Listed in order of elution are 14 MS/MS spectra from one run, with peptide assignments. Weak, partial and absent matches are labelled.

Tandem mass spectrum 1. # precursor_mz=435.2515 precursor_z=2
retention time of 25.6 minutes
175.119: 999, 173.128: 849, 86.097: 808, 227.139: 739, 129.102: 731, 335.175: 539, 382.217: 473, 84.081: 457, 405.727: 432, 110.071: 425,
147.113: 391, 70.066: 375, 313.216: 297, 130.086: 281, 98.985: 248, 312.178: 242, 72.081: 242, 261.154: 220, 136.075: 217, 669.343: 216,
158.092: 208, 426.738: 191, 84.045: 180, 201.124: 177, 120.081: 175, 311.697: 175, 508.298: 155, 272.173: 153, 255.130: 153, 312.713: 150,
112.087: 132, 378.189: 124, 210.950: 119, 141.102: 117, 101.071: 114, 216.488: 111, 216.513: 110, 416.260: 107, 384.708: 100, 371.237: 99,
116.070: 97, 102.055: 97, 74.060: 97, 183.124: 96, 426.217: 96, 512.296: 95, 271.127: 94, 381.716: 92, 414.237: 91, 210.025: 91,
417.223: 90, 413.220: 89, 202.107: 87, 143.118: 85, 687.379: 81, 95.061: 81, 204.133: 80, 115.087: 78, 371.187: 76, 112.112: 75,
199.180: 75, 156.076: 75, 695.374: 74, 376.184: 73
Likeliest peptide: none found

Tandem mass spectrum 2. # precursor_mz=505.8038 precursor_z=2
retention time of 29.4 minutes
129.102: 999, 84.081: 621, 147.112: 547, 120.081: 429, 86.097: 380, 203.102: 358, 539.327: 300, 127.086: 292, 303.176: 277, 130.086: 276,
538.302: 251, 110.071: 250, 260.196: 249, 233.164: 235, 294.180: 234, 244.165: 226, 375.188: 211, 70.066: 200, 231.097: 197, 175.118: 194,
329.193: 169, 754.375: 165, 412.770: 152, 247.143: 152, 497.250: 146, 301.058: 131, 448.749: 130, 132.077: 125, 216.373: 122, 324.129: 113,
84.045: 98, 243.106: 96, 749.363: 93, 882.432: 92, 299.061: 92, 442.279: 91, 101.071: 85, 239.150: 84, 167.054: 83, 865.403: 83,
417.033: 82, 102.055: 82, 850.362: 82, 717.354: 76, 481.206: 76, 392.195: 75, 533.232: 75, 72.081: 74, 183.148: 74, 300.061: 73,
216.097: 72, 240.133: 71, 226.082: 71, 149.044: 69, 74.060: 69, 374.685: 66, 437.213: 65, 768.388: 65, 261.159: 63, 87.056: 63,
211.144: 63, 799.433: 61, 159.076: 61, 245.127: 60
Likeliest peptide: GEHLVSIKK
Confidence: about even
Lower-ranked matches: none
Fragment annotation: y1-H2O at 129.102, immonium K-NH3 at 84.081, y1 at 147.112, immonium L/I at 86.097, y1-NH3 at 130.086, immonium H at 110.071, y7++ at 412.770, b3 at 324.129, immonium E-H2O at 84.045, immonium E at 102.055, immonium V at 72.081, b4 at 437.213, a2 at 159.076

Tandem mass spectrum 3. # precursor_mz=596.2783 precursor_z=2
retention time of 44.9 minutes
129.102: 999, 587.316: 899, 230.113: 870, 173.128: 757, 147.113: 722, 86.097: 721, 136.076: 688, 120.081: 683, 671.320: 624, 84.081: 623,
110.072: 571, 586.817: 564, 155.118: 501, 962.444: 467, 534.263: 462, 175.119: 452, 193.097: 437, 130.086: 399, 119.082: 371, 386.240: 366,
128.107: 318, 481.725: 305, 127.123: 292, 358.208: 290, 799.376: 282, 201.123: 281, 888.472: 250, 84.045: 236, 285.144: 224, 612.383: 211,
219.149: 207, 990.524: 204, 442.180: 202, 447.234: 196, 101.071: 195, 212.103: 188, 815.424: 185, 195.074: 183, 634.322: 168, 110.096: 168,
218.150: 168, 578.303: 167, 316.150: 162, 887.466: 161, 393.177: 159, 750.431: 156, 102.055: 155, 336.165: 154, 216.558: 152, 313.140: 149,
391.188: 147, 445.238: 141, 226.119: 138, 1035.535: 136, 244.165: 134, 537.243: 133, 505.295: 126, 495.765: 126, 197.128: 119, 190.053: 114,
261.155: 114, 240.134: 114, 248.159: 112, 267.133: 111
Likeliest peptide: TQYQHSSGQR
Confidence: almost certain
Lower-ranked matches: none
Monoisotopic mass: 1190.5428 Da
Explained intensity: 30%
Order taken from the database: T1-Q2, S7-Q9
Fragment annotation: b2 at 230.113, immonium Y at 136.076, y6 at 671.320, immonium H at 110.072, y8 at 962.444, y5 at 534.263, y1 at 175.119, y8++ at 481.725, y7 at 799.376, immonium Q-NH3 at 84.045, y4 at 447.234, immonium Q at 101.071, b2-H2O at 212.103, b3 at 393.177, y6++ at 336.165, y7-H2O++ at 391.188, y9-NH3++ at 537.243

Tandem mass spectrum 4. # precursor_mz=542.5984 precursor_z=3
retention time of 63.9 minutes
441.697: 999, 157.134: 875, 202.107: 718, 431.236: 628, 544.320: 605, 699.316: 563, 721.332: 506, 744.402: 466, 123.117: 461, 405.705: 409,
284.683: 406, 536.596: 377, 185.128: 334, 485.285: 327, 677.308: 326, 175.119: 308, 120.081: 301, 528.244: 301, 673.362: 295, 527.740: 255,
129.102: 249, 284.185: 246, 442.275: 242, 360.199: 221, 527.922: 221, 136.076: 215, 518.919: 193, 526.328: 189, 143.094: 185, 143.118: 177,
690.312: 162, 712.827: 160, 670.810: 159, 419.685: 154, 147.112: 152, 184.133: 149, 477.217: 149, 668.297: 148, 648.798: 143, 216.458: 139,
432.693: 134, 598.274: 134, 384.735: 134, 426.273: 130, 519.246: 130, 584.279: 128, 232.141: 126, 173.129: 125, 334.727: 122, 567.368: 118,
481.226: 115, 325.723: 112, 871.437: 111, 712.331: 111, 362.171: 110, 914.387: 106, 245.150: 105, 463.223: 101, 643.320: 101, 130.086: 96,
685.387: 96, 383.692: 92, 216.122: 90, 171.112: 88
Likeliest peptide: ALTTQLTDAELAQGR plus a calcium ion in place of two protons (+37.947 Da), site not determined
Confidence: highly likely
Lower-ranked matches: none
Fragment annotation: a2 at 157.134, y4 at 431.236, y5 at 544.320, y13++ at 721.332, y7 at 744.402, precursor-H2O+++ at 536.596, b2 at 185.128, y1 at 175.119, y6 at 673.362, y3 at 360.199, y14+++ at 518.919, y13-NH3++ at 712.827, y12++ at 670.810, y2 at 232.141, y13+++ at 481.226, y13-H2O++ at 712.331, y4++ at 216.122

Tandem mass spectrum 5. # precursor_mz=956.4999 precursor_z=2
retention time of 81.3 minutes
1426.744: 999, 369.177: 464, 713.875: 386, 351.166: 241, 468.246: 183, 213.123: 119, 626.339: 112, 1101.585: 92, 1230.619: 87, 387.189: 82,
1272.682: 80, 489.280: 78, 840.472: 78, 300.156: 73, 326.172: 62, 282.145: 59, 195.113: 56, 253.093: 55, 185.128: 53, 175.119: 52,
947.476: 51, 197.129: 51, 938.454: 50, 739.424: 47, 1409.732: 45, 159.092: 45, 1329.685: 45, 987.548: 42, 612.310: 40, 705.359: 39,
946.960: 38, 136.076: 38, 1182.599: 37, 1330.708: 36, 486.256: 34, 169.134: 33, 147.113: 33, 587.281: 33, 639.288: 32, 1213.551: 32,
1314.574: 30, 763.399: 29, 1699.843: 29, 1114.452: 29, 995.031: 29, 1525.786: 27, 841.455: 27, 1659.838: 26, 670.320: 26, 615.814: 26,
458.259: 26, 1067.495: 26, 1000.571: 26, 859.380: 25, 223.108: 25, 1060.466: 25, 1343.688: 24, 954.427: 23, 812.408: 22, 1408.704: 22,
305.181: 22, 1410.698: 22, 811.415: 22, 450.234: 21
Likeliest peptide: (ac)-VASSVPVENFTIHGGLSR
Confidence: highly likely
Lower-ranked matches: none
Monoisotopic mass: 1910.9850 Da
Explained intensity: 74%
Order taken from the database: V1-A2, G14-S17
Fragment annotation: y13 at 1426.744, b4-H2O at 369.177, y13++ at 713.875, b5-H2O at 468.246, b2 at 213.123, y6 at 626.339, y10 at 1101.585, y11 at 1230.619, b4 at 387.189, y5 at 489.280, y8 at 840.472, b3 at 300.156, int PVE at 326.172, b3-H2O at 282.145, b2-H2O at 195.113, a2 at 185.128, y1 at 175.119, int VP at 197.129, y7 at 739.424, y13-NH3 at 1409.732, y12 at 1329.685, y9 at 987.548, y13-NH3++ at 705.359, b5 at 486.256, int VP-CO at 169.134, int PVENF at 587.281, y14++ at 763.399, y16 at 1699.843, y14 at 1525.786, y11++ at 615.814, a5 at 458.259, b8 at 811.415

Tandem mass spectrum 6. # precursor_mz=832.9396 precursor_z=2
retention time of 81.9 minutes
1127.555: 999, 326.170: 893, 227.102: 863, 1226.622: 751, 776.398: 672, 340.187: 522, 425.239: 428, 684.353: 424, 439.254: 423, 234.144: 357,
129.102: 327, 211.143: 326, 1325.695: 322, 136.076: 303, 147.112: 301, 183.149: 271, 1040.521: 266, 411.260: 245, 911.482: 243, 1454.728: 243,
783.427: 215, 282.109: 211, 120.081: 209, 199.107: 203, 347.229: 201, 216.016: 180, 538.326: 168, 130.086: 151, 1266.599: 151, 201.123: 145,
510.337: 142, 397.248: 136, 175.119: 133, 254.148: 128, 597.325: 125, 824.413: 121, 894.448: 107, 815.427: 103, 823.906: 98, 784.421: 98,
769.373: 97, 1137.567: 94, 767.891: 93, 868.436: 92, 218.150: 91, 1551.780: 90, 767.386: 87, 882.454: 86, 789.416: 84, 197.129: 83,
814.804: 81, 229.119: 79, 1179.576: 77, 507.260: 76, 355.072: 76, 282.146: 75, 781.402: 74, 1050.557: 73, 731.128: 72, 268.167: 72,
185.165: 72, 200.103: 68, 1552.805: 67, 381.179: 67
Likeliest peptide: IPEVVSEQVSSYLSK
Confidence: almost certain
Lower-ranked matches: none
Monoisotopic mass: 1663.8669 Da
Explained intensity: 78%
Order taken from the database: S11-Y12
Fragment annotation: y10 at 1127.555, int PEV at 326.170, int PE at 227.102, y11 at 1226.622, y14++ at 776.398, b3 at 340.187, int PEVV at 425.239, y6 at 684.353, b4 at 439.254, y2 at 234.144, y1-H2O at 129.102, b2 at 211.143, y12 at 1325.695, immonium Y at 136.076, y1 at 147.112, a2 at 183.149, y9 at 1040.521, a4 at 411.260, y8 at 911.482, y13 at 1454.728, y7 at 783.427, int PE-CO at 199.107, y3 at 347.229, b5 at 538.326, y1-NH3 at 130.086, int LS at 201.123, y5 at 597.325, y8-NH3 at 894.448, b11-H2O at 1137.567, y14-NH3++ at 767.891, y14 at 1551.780, y14-H2O++ at 767.386, b8 at 882.454, int EV at 229.119

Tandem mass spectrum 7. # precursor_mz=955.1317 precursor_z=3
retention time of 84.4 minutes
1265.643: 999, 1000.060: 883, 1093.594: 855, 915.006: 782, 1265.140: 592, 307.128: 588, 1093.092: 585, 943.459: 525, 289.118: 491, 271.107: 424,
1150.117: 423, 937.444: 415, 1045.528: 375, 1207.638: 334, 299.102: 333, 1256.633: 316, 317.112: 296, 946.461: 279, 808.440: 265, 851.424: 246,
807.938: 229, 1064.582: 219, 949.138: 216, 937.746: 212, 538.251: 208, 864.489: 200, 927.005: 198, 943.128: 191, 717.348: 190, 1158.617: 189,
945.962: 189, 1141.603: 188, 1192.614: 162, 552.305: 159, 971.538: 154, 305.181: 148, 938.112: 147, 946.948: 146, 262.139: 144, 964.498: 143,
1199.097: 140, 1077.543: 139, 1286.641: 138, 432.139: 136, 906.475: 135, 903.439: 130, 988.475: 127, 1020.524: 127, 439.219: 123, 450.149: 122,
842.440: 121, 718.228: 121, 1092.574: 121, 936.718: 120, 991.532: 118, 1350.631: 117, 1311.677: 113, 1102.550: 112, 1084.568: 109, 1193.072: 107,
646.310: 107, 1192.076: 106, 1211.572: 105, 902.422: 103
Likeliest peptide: (ac)-EYDDNGEGITIFRPLHLANKFEDK
Confidence: about even
Lower-ranked matches: none
Fragment annotation: y22++ 13C at 1265.643, y17++ at 1000.060, y19++ 13C at 1093.594, y15++ at 915.006, y22++ at 1265.140, a2 at 307.128, y19++ at 1093.092, y20++ at 1150.117, y21++ at 1207.638, y22-NH3++ at 1256.633, b2-H2O at 317.112, y13++ 13C at 808.440, y7 at 851.424, y13++ at 807.938, y18++ at 1064.582, precursor-H2O+++ at 949.138, y4 at 538.251, y14++ at 864.489, y20-NH3++ at 1141.603, y16++ at 971.538, y2 at 262.139, y8 at 964.498, y21-NH3++ at 1199.097, b3-H2O at 432.139, b3 at 450.149, b6-H2O at 718.228, y17-NH3++ at 991.532, b23-NH3++ at 1350.631, y19-NH3++ at 1084.568

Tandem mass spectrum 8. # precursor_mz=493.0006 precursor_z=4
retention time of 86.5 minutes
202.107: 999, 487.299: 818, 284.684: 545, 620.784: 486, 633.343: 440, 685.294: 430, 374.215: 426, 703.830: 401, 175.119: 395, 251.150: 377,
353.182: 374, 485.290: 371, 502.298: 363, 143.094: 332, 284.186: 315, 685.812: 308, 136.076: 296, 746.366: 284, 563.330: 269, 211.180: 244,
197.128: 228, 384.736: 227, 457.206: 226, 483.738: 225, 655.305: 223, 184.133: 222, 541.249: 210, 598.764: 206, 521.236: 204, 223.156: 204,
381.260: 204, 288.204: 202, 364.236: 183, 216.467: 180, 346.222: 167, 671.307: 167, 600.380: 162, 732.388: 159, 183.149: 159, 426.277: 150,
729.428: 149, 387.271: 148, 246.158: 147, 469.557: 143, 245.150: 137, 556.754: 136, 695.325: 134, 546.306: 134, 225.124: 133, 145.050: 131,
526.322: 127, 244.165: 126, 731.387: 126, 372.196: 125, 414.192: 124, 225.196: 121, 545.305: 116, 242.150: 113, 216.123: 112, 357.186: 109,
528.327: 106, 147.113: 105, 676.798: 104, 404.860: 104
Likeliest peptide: HLLQAPLDDAQEILQAR with a calcium ion in place of two protons (+37.947 Da) (unlocalised)
Confidence: highly likely
Lower-ranked matches: none
Fragment annotation: y4 at 487.299, b11++ at 620.784, b12++ at 685.294, y3 at 374.215, y12++ at 703.830, y1 at 175.119, b2 at 251.150, b5 at 563.330, y11++ at 655.305, y9++ at 541.249, y10++ at 598.764, b9++ at 521.236, a2 at 223.156, b3 at 364.236, b3-H2O at 346.222, y5 at 600.380, y6 at 729.428, y2 at 246.158, b10++ at 556.754, y12-NH3++ at 695.325, b5-NH3 at 546.306, y3-NH3 at 357.186, b12-NH3++ at 676.798

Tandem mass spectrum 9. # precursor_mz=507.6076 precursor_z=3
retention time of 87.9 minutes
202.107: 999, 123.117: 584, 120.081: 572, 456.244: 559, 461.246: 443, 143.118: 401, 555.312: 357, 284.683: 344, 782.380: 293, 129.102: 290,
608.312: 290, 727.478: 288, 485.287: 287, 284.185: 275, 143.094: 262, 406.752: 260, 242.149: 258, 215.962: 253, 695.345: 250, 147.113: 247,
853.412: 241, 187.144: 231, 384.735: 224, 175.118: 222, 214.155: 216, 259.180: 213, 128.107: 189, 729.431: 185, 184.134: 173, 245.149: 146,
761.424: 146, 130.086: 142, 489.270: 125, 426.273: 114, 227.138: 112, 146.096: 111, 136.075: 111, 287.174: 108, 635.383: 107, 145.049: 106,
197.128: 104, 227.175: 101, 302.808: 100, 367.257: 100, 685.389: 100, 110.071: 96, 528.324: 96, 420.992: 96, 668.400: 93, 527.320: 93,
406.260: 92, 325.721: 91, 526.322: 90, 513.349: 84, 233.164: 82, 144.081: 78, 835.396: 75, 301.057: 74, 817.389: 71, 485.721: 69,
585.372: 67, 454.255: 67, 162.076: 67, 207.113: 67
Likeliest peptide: (cam)-LAVDVIASSFGQTR
Confidence: more likely than not
Lower-ranked matches: none
Fragment annotation: immonium F at 120.081, b4 at 456.244, y4 at 461.246, a1 at 143.118, b5 at 555.312, y7 at 782.380, y5 at 608.312, b2 at 242.149, y6 at 695.345, y8 at 853.412, y1 at 175.118, a2 at 214.155, b6 at 668.400, a5 at 527.320, y8-H2O at 835.396

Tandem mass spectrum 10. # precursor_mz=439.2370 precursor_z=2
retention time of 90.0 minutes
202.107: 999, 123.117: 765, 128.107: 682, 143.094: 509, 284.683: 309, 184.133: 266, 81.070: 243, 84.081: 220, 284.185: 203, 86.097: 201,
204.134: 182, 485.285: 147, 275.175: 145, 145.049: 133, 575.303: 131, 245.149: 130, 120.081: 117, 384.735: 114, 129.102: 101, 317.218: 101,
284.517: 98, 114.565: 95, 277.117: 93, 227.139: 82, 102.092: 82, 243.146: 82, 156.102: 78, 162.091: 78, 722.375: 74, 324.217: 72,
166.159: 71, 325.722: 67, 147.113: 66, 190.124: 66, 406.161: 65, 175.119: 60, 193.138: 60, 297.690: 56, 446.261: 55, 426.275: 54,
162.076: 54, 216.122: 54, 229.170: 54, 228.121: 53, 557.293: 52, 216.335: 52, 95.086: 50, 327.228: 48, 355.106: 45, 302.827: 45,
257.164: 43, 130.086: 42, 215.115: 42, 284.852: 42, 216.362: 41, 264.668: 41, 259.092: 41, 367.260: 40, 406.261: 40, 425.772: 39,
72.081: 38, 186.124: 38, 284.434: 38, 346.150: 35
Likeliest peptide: (ac)-LFEELGK
Confidence: more likely than not
Lower-ranked matches: none
Fragment annotation: a1 at 128.107, immonium K-NH3 at 84.081, immonium L/I at 86.097, y2 at 204.134, a2 at 275.175, y5 at 575.303, immonium F at 120.081, y1-H2O at 129.102, y3 at 317.218, b1 at 156.102, y6 at 722.375, y1 at 147.113, int FEE at 406.161, y4 at 446.261, y5-H2O at 557.293, y1-NH3 at 130.086, y2-H2O at 186.124

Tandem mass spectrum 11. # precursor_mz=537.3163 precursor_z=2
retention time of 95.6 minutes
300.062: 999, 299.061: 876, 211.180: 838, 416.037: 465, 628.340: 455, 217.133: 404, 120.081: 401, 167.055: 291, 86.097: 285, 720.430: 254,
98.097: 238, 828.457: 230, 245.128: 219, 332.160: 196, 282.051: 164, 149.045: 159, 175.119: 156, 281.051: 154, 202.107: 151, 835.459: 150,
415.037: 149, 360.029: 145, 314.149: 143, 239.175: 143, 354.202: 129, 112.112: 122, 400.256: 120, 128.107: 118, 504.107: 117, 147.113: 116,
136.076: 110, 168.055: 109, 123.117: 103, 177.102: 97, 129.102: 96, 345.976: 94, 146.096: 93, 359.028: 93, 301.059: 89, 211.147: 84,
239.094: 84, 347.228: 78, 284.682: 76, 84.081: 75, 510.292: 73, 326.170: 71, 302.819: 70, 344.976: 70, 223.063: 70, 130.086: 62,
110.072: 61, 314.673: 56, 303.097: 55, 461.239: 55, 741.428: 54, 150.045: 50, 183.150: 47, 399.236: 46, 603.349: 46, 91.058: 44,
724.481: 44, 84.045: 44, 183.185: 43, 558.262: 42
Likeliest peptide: (+26)-LVDPLYSIK
Confidence: about even
Lower-ranked matches: none
Fragment annotation: a2 at 211.180, immonium L/I at 86.097, y6 at 720.430, y7 at 835.459, b2 at 239.175, b3 at 354.202, a1 at 112.112, y1 at 147.113, immonium Y at 136.076, y1-H2O at 129.102, y3 at 347.228, immonium K-NH3 at 84.081, y4 at 510.292, int DPL at 326.170, y1-NH3 at 130.086, int PLYS at 461.239

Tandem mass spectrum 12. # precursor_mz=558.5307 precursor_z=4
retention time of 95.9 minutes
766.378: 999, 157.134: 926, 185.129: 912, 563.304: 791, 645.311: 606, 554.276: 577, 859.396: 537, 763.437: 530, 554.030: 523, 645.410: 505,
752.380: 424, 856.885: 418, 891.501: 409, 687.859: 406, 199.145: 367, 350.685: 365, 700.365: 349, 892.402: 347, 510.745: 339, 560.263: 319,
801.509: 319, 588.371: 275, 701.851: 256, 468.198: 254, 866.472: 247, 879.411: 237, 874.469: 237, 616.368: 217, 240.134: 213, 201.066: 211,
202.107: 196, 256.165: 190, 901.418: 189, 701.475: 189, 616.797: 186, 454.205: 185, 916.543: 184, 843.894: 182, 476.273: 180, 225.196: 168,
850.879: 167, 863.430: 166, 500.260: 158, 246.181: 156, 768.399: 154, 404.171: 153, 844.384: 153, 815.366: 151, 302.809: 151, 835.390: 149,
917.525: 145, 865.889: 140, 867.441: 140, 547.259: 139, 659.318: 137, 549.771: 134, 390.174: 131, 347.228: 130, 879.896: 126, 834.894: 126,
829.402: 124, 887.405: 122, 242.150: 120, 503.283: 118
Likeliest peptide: ALAPTWEQLALGLEHSETVK + a calcium ion in place of two protons (+37.947 Da) (site open)
Confidence: about even
Lower-ranked matches: none
Fragment annotation: a2 at 157.134, b2 at 185.129, y5 at 563.304, precursor-NH3++++ at 554.276, precursor-H2O++++ at 554.030, y6++ at 350.685, y6 at 700.365, b3 at 256.165, y4 at 476.273, y9++ at 500.260, y2 at 246.181, y17+++ at 659.318, y3 at 347.228, y7 at 829.402, int ALG at 242.150

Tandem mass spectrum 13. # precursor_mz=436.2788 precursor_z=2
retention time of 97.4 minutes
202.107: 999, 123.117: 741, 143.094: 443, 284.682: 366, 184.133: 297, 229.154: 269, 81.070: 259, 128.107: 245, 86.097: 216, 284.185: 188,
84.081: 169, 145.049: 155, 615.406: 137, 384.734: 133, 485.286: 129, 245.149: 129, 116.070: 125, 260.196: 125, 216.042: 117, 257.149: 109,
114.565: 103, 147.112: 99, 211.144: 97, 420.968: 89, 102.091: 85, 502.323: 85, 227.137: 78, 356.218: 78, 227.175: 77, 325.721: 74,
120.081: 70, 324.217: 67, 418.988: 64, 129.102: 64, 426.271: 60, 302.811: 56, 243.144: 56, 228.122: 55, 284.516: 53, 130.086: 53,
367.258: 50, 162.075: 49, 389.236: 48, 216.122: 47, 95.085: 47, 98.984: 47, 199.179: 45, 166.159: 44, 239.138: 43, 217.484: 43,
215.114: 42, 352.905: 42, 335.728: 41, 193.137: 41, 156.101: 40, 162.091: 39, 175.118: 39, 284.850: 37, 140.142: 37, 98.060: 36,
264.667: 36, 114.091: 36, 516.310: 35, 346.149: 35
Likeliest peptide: (ac)-ITIEILK
Confidence: less likely
Lower-ranked matches: (ac)-ITLELLK [less likely]
I/L variants: identical fragment masses.
Fragment annotation under the best match: a2 at 229.154, a1 at 128.107, immonium L/I at 86.097, immonium K-NH3 at 84.081, y5 at 615.406, y2 at 260.196, b2 at 257.149, y1 at 147.112, y4 at 502.323, y1-H2O at 129.102, y1-NH3 at 130.086, b2-H2O at 239.138, b1 at 156.101

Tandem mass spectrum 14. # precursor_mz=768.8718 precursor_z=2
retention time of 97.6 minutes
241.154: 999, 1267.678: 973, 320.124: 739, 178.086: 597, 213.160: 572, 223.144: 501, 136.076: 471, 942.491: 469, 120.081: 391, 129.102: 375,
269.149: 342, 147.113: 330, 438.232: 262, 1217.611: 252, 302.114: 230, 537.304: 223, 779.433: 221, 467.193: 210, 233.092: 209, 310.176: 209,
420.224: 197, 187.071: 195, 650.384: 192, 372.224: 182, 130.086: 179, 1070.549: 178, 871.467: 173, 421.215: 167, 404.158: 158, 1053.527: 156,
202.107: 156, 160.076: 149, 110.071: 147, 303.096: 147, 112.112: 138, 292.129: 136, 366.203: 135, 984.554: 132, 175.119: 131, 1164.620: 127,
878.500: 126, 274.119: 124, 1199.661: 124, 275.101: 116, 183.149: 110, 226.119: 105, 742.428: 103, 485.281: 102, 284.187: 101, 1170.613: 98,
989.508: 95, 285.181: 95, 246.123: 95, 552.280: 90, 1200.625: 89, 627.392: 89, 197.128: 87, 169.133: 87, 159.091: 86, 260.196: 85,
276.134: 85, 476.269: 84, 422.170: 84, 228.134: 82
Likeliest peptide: (ac)-YNFQYELVQYK
Confidence: more likely than not
Lower-ranked matches: none
Fragment annotation: b2 at 320.124, a1 at 178.086, int LV at 213.160, immonium Y at 136.076, y7 at 942.491, immonium F at 120.081, y1-H2O at 129.102, y1 at 147.113, y3 at 438.232, y9 at 1217.611, b2-H2O at 302.114, y4 at 537.304, y6 at 779.433, b3 at 467.193, y2 at 310.176, y3-H2O at 420.224, y5 at 650.384, y1-NH3 at 130.086, y8 at 1070.549, y8-NH3 at 1053.527, b2-NH3 at 303.096, a2 at 292.129, int FQ at 276.134, int VQ at 228.134

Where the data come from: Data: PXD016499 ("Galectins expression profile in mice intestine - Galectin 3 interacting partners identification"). Sample source (organism): Mus musculus. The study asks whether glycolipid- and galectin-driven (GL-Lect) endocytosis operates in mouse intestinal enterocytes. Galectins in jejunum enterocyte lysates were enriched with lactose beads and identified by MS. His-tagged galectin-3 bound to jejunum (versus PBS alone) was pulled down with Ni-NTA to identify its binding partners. Experimental condition: strain: C57BL/6; material: jejunum enterocytes. For digestion, trypsin was used. The data were collected using HCD fragmentation.